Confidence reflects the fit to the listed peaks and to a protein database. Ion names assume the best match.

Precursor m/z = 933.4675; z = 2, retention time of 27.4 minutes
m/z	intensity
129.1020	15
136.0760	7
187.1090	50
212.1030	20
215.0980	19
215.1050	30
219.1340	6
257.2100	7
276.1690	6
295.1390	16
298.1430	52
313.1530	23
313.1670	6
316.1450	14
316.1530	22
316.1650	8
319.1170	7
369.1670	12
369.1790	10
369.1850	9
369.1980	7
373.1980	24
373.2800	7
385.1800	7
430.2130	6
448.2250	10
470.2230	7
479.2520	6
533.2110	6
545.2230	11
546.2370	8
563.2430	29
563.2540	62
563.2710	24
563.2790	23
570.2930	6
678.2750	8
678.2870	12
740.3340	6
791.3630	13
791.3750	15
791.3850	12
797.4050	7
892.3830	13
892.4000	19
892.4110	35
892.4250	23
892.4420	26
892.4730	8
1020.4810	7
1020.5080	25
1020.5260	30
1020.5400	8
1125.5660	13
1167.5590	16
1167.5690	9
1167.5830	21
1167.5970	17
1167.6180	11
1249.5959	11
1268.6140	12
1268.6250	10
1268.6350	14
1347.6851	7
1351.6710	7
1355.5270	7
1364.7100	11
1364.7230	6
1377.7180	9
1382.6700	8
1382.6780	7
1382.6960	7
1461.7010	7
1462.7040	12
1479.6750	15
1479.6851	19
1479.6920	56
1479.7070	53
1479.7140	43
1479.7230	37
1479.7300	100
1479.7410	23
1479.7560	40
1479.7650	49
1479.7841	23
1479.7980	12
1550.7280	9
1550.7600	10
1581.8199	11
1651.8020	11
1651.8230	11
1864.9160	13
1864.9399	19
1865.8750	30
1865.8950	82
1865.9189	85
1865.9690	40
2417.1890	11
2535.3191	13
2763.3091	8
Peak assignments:
563.2540	y(4)
678.2870	y(5) +D
791.3630	y(6) +L
892.4110	y(7) +T
1020.5080	y(8) +K
1167.5830	y(9) +F
1268.6250	y(10) +T
1382.6700	y(11) +N
1479.7230	y(12) +P
1550.7600	y(13) +A
1651.8020	y(14) +T
215.1050	b(2) +DV
316.1530	b(3) +T
546.2370	y(4)-17
1461.7010	y(12)-18
1462.7040	y(12)-17
298.1430	b(3)-18
369.1790	b(4)-18
187.1090	a(2)
1865.8950	p
295.1390	int. PNT-18
313.1530	int. PNT
430.2130	int. SWR
Best hit: DVTAPNTFKTLDSWRD - 99%
Modifications: none
Chemical formula: C82H124N22O28
Monoisotopic mass: 1864.8955 Da
Precursor error: +13.3 ppm
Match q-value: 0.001
Protein: Ras-related protein Rab-7a (RAB7A, P51149)
Residues: 89-104
Taxon: Homo sapiens
Measured neutral mass: 1864.920 Da

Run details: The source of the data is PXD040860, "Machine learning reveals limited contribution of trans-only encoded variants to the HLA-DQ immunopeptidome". The biological source of the sample is Homo sapiens. Recorded for this sample: run type: fraction series; strain: IHW09100; material: HLA-homozygous B lymphoblastoid cells; medium: RPMI with 15% fetal bovine serum and sodium pyruvate; extract: HLA-DQ-bound peptides (SPVL3 antibody affinity eluate); fraction: RP-HPLC fraction 22. The peptides were analyzed without enzymatic digestion. The instrument was TripleTOF 5600.